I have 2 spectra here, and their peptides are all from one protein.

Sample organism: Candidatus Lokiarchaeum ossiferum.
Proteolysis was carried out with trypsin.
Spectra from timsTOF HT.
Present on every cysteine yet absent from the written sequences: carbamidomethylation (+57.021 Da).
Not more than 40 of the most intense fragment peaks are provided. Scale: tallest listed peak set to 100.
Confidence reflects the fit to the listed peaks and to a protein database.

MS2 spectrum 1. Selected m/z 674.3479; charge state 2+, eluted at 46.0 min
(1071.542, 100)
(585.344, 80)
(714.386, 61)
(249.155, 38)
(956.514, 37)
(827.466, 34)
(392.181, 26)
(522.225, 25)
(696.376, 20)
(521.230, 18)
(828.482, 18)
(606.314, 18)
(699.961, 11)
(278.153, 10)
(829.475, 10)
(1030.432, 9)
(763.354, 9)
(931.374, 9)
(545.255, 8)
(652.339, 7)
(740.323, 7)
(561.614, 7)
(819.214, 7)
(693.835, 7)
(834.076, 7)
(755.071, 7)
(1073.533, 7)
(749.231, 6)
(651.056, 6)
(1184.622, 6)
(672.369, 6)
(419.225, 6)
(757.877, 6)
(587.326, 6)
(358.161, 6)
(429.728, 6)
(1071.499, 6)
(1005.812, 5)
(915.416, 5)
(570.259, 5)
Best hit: YIDEIEPPIMK
Posterior probability: 0.99
Labelled peaks:
(1071.542, 100) "y9"
(585.344, 80) "y5"
(714.386, 61) "y6"
(249.155, 38) "?"
(956.514, 37) "y8"
(827.466, 34) "y7"
(392.181, 26) "b3"
(522.225, 25) "?"
(696.376, 20) "y6-H2O"
(521.230, 18) "b4"
(828.482, 18) "?"
(606.314, 18) "?"
(699.961, 11) "?"
(278.153, 10) "y2"
(829.475, 10) "?"
(1030.432, 9) "?"
(763.354, 9) "b6"
(931.374, 9) "?"
(545.255, 8) "?"
(652.339, 7) "?"
(740.323, 7) "?"
(561.614, 7) "?"
(819.214, 7) "?"
(693.835, 7) "?"
(834.076, 7) "?"
(755.071, 7) "?"
(1073.533, 7) "?"
(749.231, 6) "?"
(651.056, 6) "?"
(1184.622, 6) "y10"
(672.369, 6) "?"
(419.225, 6) "?"
(757.877, 6) "?"
(587.326, 6) "?"
(358.161, 6) "int(IDE)"
(429.728, 6) "?"
(1071.499, 6) "?"
(1005.812, 5) "?"
(915.416, 5) "?"
(570.259, 5) "?"

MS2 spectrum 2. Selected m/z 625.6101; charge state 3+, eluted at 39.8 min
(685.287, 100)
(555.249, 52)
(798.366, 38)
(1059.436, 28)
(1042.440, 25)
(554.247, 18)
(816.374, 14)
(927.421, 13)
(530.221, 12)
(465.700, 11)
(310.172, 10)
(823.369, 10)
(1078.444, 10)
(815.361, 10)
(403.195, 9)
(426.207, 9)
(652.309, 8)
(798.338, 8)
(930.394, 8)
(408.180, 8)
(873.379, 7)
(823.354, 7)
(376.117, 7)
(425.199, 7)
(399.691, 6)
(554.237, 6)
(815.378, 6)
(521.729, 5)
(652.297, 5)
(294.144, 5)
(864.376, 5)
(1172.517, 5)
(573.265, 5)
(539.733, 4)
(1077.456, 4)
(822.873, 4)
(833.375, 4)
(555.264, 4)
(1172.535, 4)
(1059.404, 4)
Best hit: ETGREPYDEIMEDYK
Posterior probability: 0.99
Labelled peaks:
(685.287, 100) "y5"
(555.249, 52) "b5-H2O"
(798.366, 38) "y6"
(1059.436, 28) "b9-H2O"
(1042.440, 25) "y8"
(554.247, 18) "y4"
(816.374, 14) "?"
(927.421, 13) "y7"
(530.221, 12) "b9-H2O^2"
(465.700, 11) "b8-H2O^2"
(310.172, 10) "y2"
(823.369, 10) "?"
(1078.444, 10) "?"
(815.361, 10) "b7-H2O"
(403.195, 9) "?"
(426.207, 9) "b4-H2O"
(652.309, 8) "b6-H2O"
(798.338, 8) "?"
(930.394, 8) "b8-H2O"
(408.180, 8) "y3-NH3"
(873.379, 7) "y14^2"
(823.354, 7) "?"
(376.117, 7) "int(MED)"
(425.199, 7) "y3"
(399.691, 6) "y6^2"
(554.237, 6) "?"
(815.378, 6) "?"
(521.729, 5) "y8^2"
(652.297, 5) "b11-H2O^2"
(294.144, 5) "?"
(864.376, 5) "y14-H2O^2"
(1172.517, 5) "b10-H2O"
(573.265, 5) "b5"
(539.733, 4) "?"
(1077.456, 4) "b9"
(822.873, 4) "y13^2"
(833.375, 4) "b7"
(555.264, 4) "?"
(1172.535, 4) "?"
(1059.404, 4) "?"

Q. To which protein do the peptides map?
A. pyruvate, phosphate dikinase (NEF87_001511, A0ABY6HRP1).

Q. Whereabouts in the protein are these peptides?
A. ETGREPYDEIMEDYK (152-166), YIDEIEPPIMK (802-812).

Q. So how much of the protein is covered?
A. A total of 26 of 894 residues (3%).